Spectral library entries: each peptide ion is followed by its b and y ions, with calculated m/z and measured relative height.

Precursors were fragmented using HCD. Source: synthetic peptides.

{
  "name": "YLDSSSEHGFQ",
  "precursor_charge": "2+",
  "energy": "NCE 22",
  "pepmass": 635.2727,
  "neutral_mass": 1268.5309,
  "masses": [1123.4691,1106.4749,993.3908,976.4007,919.3792,878.3639,791.3318,704.2998,617.2678,566.2457,553.7411,497.1991,488.2252,479.2137,392.1816,277.1547,147.0764],
  "heights": [12.5,9.4,100.0,4.7,1.6,21.9,12.5,9.4,6.2,1.6,4.7,1.6,3.1,4.7,17.2,45.3,14.1],
  "ion": ["b10","y10","y9","b9","b8","y8","y7","y6","y5","b5","y10++","y9++","y4","b4","b3","b2","y1"]
}

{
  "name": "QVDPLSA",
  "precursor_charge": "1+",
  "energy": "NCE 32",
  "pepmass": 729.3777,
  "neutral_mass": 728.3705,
  "masses": [640.3301,553.2980,502.2508,440.2140,387.2238,343.1612,290.1711,228.1343,177.0870],
  "heights": [11.0,12.0,25.0,13.0,100.0,36.0,9.0,17.0,10.0],
  "ion": ["b6","b5","y5","b4","y4","b3","y3","b2","y2"]
}

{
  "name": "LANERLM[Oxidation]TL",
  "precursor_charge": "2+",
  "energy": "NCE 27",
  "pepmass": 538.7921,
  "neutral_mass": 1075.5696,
  "masses": [963.4928,945.4822,892.4557,844.4346,778.4128,697.3992,649.3702,584.3151,473.2448,446.7315,428.2140,422.7209,380.1850,299.1714,233.1496,185.1284,132.1019],
  "heights": [52.3,13.6,100.0,44.3,19.3,11.4,10.2,10.2,10.2,5.7,3.4,10.2,6.8,14.8,43.2,54.5,26.1],
  "ion": ["y8","b8","y7","b7","y6","b6","y5","b5","b8++","y7++","b4","b7++","y3","b3","y2","b2","y1"]
}

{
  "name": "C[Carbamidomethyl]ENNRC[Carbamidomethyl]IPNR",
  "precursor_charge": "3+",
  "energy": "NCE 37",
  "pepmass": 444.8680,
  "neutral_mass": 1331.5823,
  "masses": [674.2675,659.3293,586.7831,522.2618,499.2987,465.2403,408.2189,386.2146,337.6374,290.0805,289.1619,193.6110,175.1190],
  "heights": [7.0,13.0,30.0,42.0,9.0,11.0,2.0,100.0,2.0,3.0,8.0,2.0,48.0],
  "ion": ["b5","y5","y9++","y8++","y4","y7++","y6++","y3","b5++","b2","y2","y3++","y1"]
}

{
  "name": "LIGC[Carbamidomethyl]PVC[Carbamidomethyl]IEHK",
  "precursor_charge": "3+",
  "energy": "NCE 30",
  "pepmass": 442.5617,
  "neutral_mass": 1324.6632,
  "masses": [882.4502,785.3975,686.3290,550.2548,526.2984,521.7441,444.2275,441.7287,413.2143,284.1717,227.1754,147.1128],
  "heights": [100.0,17.0,50.0,12.0,10.0,10.0,9.0,72.0,12.0,21.0,21.0,44.0],
  "ion": ["y7","y6","y5","y9++","y4","y8++","b4","y7++","y3","y2","b2","y1"]
}

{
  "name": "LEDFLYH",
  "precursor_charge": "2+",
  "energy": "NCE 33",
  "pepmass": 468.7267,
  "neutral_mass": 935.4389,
  "masses": [694.3195,579.2925,505.2293,432.2242,358.1609,319.1401,243.1339,156.0768],
  "heights": [29.0,12.0,7.0,13.0,7.0,69.0,20.0,100.0],
  "ion": ["y5","y4","b4","y3","b3","y2","b2","y1"]
}

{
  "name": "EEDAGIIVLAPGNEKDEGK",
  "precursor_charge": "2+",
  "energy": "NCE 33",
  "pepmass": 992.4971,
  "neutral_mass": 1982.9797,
  "masses": [1539.8376,1369.7322,1256.6481,1157.5797,1044.4956,973.4585,940.4986,876.4058,827.4146,819.3843,728.3461,705.3414,685.3698,615.2620,576.2988,502.1780,448.2038,445.1565,374.1194,333.1768,259.0925,204.1343],
  "heights": [2.0,21.0,25.0,28.0,42.0,100.0,2.0,8.0,10.0,3.0,13.0,4.0,1.0,28.0,10.0,19.0,4.0,3.0,6.0,3.0,4.0,4.0],
  "ion": ["y15","y13","y12","y11","y10","y9","b9","y8","b8","y7","b7","y6","y13++","b6","y5","b5","y4","b4","b3","y3","b2","y2"]
}

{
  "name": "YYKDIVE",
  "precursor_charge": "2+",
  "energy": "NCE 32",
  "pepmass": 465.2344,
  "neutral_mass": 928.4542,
  "masses": [782.4083,766.3981,683.3399,603.3348,570.2559,455.2289,327.1339,285.6316,247.1288,148.0604],
  "heights": [7.0,8.0,50.0,19.0,50.0,5.0,7.0,3.0,15.0,100.0],
  "ion": ["b6","y6","b5","y5","b4","b3","b2","b4++","y2","y1"]
}